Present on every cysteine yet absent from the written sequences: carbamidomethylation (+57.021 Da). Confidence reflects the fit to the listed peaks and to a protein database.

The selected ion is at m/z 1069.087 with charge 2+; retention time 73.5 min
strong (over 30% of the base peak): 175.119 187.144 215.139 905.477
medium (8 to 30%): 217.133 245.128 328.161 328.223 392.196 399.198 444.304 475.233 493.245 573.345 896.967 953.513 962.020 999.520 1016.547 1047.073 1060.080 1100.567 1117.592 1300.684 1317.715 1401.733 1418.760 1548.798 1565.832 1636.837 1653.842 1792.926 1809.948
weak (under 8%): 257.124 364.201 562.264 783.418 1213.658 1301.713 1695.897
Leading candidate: TLLPFFTSLTGGSLEELRR
Estimated confidence: 99%
Modified residues: none
Calculated monoisotopic mass: 2136.1579 Da
Explained intensity: 85%
Species: Homo sapiens
Order taken from the database: T1-L2, P4-F5, S8-L9, G11-E15, L17-R18
Peak labels: 905.477 = y16 2+, 215.139 = b2, 187.144 = a2, 175.119 = y1, 245.128 = internal-PF, 217.133 = internal-PF-CO, 962.020 = y17 2+, 1792.926 = y16-NH3, 1100.567 = y10-NH3, 392.196 = internal-PFF, 896.967 = y16-NH3 2+, 1809.948 = y16, 1418.760 = y13, 1060.080 = parent-H2O 2+, 1401.733 = y13-NH3, 328.223 = b3, 444.304 = y3, 999.520 = y9-NH3, 573.345 = y4, 493.245 = internal-PFFT, 1548.798 = y14-NH3, 1117.592 = y10, 1300.684 = y12-NH3, 953.513 = y17-NH3 2+, 1317.715 = y12, 1565.832 = y14, 1016.547 = y9, 1213.658 = y11-NH3, 783.418 = y14 2+

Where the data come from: organism=Homo sapiens. Experimental condition: clinical group: histologically normal; time: adult; material: monocytes; extract: basic reversed-phase peptide fractionation; method: basic reversed-phase fractionation, LTQ Orbitrap Elite; fraction: 07. Tandem mass spectra were obtained by HCD.